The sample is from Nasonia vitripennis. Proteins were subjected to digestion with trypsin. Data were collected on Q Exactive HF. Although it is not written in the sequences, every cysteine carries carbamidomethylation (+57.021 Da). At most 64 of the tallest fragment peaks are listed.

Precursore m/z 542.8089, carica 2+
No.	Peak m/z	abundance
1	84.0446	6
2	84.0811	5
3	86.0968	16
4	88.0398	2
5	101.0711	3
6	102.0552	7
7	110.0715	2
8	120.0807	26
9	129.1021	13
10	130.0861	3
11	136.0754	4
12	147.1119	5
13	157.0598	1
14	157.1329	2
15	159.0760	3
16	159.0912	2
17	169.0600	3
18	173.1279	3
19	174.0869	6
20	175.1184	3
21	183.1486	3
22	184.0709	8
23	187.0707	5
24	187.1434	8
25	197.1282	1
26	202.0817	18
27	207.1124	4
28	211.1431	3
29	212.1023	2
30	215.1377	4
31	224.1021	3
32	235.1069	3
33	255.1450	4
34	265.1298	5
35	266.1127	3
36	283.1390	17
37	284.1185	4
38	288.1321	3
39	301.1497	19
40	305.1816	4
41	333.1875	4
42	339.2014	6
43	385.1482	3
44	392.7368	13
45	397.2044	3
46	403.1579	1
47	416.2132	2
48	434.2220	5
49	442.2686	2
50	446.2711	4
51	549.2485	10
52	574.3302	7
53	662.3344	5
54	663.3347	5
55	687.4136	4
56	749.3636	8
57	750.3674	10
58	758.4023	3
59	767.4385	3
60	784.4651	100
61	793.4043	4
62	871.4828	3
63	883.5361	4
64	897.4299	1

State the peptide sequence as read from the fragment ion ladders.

With a charge of 2+, the precursor at m/z 542.8089 amounts to 1083.603 Da as a neutral molecule.

Stepping through the y ions from the C-terminus, beginning from water plus a proton (19.018):
y1 175.1184: +156.1006 = R
y3 333.1875: +158.0691 = a gap that may be A + S, or G + T (this step gives no order)
y4 446.2711: +113.0836 = L/I
y5 574.3302: +128.0591 = Q
y6 687.4136: +113.0834 = L/I
y7 784.4651: +97.0515 = P
y8 883.5361: +99.0710 = V
The last y ion falls 201.07 short of MH+, which corresponds to a gap that may be N + S (this step gives no order)

The b ladder begins at 1.007 (a proton) and is read from the N-terminus:
b2 202.0817: +201.0744 = a gap that may be N + S (this step gives no order)
b3 301.1497: +99.0680 = V

Result: [201.0744 Da]VPLQL[158.0691 Da]R, incomplete where a mass is shown. I and L are not distinguished.

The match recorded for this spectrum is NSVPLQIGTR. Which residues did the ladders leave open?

NS weighs 201.075, for the gap of 201.0744.
GT weighs 158.069, for the gap of 158.0691.
Whole peptide: calculated 1083.604 Da, measured 1083.603.

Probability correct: 99%
Peak annotations: 84.0446 is imm(Q-17), 86.0968 is imm(L/I), 101.0711 is imm(Q), 159.0760 is internal GT, 174.0869 is a2, 175.1184 is y1, 183.1486 is internal PL-28, 184.0709 is b2-18, 197.1282 is internal VP, 202.0817 is b2, 211.1431 is internal PL, 283.1390 is b3-18, 301.1497 is b3, 333.1875 is y3, 339.2014 is internal PLQ, 392.7368 is y7(2+), 442.2686 is y8(2+), 446.2711 is y4, 574.3302 is y5, 687.4136 is y6, 767.4385 is y7-17, 784.4651 is y7, 883.5361 is y8